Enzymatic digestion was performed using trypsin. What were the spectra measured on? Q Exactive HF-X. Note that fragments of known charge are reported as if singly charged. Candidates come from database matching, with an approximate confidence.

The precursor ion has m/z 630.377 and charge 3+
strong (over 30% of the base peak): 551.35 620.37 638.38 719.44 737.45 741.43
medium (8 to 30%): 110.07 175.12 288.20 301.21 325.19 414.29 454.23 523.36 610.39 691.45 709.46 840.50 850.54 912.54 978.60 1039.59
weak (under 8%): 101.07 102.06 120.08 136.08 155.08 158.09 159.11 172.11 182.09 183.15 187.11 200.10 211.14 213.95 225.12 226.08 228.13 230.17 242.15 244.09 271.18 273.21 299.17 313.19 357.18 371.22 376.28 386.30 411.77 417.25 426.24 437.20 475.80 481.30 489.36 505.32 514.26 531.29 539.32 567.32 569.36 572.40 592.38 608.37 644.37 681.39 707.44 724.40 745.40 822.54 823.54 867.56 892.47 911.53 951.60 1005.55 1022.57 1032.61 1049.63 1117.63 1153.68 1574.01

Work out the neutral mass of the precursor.
From (m/z − 1.00728) × 3 we get 1888.109 Da.

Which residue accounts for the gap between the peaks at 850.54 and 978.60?
Observed difference: 128.06. Matching residue: glutamine (Q). Residue mass: 128.06.

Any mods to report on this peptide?
Yes, list a TMT 6/10/11-plex tag on the N-terminus.

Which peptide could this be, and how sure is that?
1) (+229.16)-ALHSVLQAVPLNELR (prob. 0.99)

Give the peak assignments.
101.07 [imm Q]; 102.06 [imm E]; 110.07 [imm H]; 158.09 [y1-NH3]; 159.11 [int(SV-CO)]; 172.11 [int(QA-CO)]; 175.12 [y1]; 183.15 [int(PL-CO)]; 187.11 [int(SV)]; 200.10 [int(QA)]; 211.14 [int(PL)]; 226.08 [int(NE-H2O)]; 228.13 [int(LN)]; 230.17 [cleaved tag]; 242.15 [int(LQ)]; 244.09 [int(NE)]; 271.18 [y2-NH3]; 273.21 [a1]; 288.20 [y2]; 299.17 [int(QAV)]; 301.21 [b1]; 313.19 [int(LQA)]; 325.19 [int(PLN)]; 357.18 [int(LNE)]; 371.22 [y6 2+]; 386.30 [a2]; 414.29 [b2]; 417.25 [y3]; 454.23 [int(PLNE)]; 514.26 [y4-NH3]; 523.36 [a3]; 531.29 [y4]; 551.35 [b3]; 567.32 [int(PLNEL)]; 610.39 [a4]; 620.37 [b4-H2O]; 638.38 [b4]; 644.37 [y5]; 709.46 [a5]; 719.44 [b5-H2O]; 724.40 [y6-NH3]; 737.45 [b5]; 741.43 [y6]; 822.54 [a6]; 840.50 [y7]; 850.54 [b6]; 911.53 [y8]; 978.60 [b7]; 1022.57 [y9-NH3]; 1032.61 [b8-NH3]; 1039.59 [y9]; 1049.63 [b8]

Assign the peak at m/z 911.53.
The m/z 911.53 peak is y8, meaning the last 8 residues (AVPLNELR), charge 1+.

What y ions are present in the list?
y1, y2, y3, y4, y5, y6, y7, y8 and y9.

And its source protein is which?
26S proteasome non-ATPase regulatory subunit 5 (PSMD5, Q16401), residues 24 to 38.